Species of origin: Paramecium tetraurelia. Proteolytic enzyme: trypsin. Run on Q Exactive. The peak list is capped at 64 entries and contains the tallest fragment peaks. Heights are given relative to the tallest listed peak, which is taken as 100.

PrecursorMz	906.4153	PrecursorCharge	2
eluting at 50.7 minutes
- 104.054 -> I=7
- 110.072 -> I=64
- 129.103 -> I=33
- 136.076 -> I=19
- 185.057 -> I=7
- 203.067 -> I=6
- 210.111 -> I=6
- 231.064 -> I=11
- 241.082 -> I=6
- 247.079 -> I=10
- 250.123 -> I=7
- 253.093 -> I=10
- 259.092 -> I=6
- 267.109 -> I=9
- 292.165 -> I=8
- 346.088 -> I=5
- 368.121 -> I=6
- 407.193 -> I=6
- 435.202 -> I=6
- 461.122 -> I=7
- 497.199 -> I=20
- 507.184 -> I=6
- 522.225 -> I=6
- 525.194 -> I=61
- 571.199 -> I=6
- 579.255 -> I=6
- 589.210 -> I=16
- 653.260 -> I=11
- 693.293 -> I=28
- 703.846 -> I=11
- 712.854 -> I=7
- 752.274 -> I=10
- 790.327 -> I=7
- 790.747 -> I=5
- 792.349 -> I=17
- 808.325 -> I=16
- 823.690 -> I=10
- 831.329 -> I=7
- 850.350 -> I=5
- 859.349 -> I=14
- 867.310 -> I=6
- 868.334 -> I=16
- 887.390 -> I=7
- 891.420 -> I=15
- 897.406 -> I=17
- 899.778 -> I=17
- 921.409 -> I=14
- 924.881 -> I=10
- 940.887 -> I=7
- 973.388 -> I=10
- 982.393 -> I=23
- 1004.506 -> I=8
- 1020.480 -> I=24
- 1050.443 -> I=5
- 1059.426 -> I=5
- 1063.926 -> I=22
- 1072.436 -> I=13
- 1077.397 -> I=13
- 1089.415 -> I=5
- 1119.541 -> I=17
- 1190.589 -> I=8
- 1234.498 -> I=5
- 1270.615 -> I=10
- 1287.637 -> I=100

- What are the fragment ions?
  110.07 -> H immonium | 129.10 -> y1-H2O | 241.08 -> b2-H2O | 250.12 -> y2 | 259.09 -> b2 | 267.11 -> internal EH | 435.20 -> y4 | 497.20 -> a4 | 507.18 -> b4-H2O | 525.19 -> b4 | 579.26 -> y6 | 703.85 -> y14-H2O 2+ | 712.85 -> y14 2+ | 792.35 -> b7 | 808.33 -> y8 | 891.42 -> b8 | 897.41 -> parent-H2O 2+ | 921.41 -> y9 | 1004.51 -> b9 | 1020.48 -> y10 | 1119.54 -> b10 | 1190.59 -> y12 | 1270.62 -> y13-NH3 | 1287.64 -> y13

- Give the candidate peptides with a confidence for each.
  (+42.01)-SEEHPAVVIDNGSGQCK
Assignment confidence: 99%

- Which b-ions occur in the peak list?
  b2, b4, b7, b8, b9 and b10.

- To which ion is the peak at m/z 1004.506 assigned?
  The peak at m/z 1004.506 comes from b9, that is, the first 9 residues (SEEHPAVVI), charge 1+.

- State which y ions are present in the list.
  y2, y4, y6, y8, y9, y10, y12, y13 and y14.